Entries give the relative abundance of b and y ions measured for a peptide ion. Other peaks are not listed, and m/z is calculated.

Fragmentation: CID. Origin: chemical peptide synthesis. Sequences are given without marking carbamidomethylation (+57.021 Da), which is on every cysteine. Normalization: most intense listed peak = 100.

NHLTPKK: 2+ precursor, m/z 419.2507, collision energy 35
147.113	33	y1
252.109	88	b2
275.208	8	y2
346.198	12	b6²⁺
362.229	46	y6²⁺
365.193	38	b3
372.261	29	y3
466.241	50	b4
473.308	46	y4
563.294	8	b5
586.392	100	y5
691.389	62	b6
723.451	8	y6

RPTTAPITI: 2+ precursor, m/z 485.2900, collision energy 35
233.150	51	y2
254.161	2	b2
312.677	7	b6²⁺
355.209	3	b3
369.219	4	b7²⁺
419.743	100	b8²⁺
443.286	26	y4
456.257	5	b4
514.324	3	y5
527.294	31	b5
624.346	1	b6
737.430	91	b7
838.478	38	b8

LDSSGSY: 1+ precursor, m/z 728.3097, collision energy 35
229.118	3	b2
269.113	8	y2
316.150	6	b3
326.135	3	y3
403.182	11	b4
413.167	17	y4
460.204	26	b5
500.199	51	y5
547.236	100	b6
615.226	7	y6

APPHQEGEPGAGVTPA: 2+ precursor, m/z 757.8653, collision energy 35
288.155	19	y3
387.224	5	y4
403.209	2	b4
444.245	2	y5
500.728	4	b10²⁺
515.282	1	y6
531.267	6	b5
536.246	7	b11²⁺
564.757	12	b12²⁺
572.304	4	y7
614.291	21	b13²⁺
625.294	3	y13²⁺
660.310	9	b6
664.815	100	b14²⁺
669.357	76	y8
673.820	3	y14²⁺
713.341	13	b15²⁺
717.331	7	b7
722.347	8	y15²⁺
798.399	3	y9
846.374	94	b8
855.421	4	y10
943.427	3	b9
984.463	3	y11
1000.448	7	b10
1071.485	18	b11
1112.522	4	y12
1128.507	5	b12
1227.575	60	b13
1328.623	89	b14
1346.634	2	y14

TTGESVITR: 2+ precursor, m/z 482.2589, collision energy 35
175.119	16	y1
203.103	29	b2
260.124	1	b3
276.167	11	y2
288.179	1	y5²⁺
352.701	1	y6²⁺
381.211	2	y7²⁺
389.251	34	y3
431.735	9	y8²⁺
488.319	9	y4
575.351	35	y5
688.351	3	b7
704.394	6	y6
761.415	100	y7
789.399	2	b8
862.463	1	y8